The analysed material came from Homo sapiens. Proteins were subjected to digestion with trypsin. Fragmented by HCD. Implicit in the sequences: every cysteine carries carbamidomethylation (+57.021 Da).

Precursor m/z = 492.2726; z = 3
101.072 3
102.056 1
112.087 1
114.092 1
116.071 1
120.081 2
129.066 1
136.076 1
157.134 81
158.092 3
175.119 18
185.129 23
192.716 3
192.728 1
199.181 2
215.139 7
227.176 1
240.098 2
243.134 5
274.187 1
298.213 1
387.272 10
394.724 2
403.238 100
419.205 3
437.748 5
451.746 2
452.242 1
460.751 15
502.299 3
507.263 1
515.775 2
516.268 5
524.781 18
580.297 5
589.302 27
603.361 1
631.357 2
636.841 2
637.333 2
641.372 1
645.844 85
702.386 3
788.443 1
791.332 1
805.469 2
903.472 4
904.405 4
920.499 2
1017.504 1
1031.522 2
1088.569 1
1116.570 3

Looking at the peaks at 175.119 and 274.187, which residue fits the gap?
Peak-to-peak difference 99.068; matches valine (V), residue mass 99.068.

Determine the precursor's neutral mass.
Using (m/z − 1.00728) × 3, the mass is 1473.796 Da.

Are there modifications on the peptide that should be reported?
Yes, it has deamidation on N6.

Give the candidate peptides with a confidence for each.
1. AILEQN[Deamidated]FRDLVR [99%]

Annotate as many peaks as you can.
immonium Q	101.072
immonium E	102.056
immonium R-NH3	112.087
immonium F	120.081
a2	157.134
y1-NH3	158.092
y1	175.119
b2	185.129
internal IL-CO	199.181
internal LE-CO	215.139
internal IL	227.176
internal LE	243.134
y2	274.187
b3	298.213
y3	387.272
y6-NH3(2+)	394.724
y6(2+)	403.238
internal N[Deamidated]FR	419.205
y7-H2O(2+)	451.746
y7-NH3(2+)	452.242
y7(2+)	460.751
y4	502.299
y8-H2O(2+)	515.775
y8-NH3(2+)	516.268
y8(2+)	524.781
y9-H2O(2+)	580.297
y9(2+)	589.302
y10-H2O(2+)	636.841
y10-NH3(2+)	637.333
y5-NH3	641.372
y10(2+)	645.844
y11(2+)	702.386
y6-NH3	788.443
y6	805.469
y7-NH3	903.472
y7	920.499
y8-NH3	1031.522

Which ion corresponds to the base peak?
The annotation at m/z 403.238 is y6(2+), which stands for the last 6 residues (FRDLVR), charge 2+.

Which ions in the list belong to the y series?
y1, y2, y3, y4, y6, y7, y8, y9, y10 and y11.

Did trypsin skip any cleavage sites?
Yes: after R8 (1 in all).

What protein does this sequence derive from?
Tripartite motif-containing protein 29 (TRIM29, Q14134), residues 308 to 319.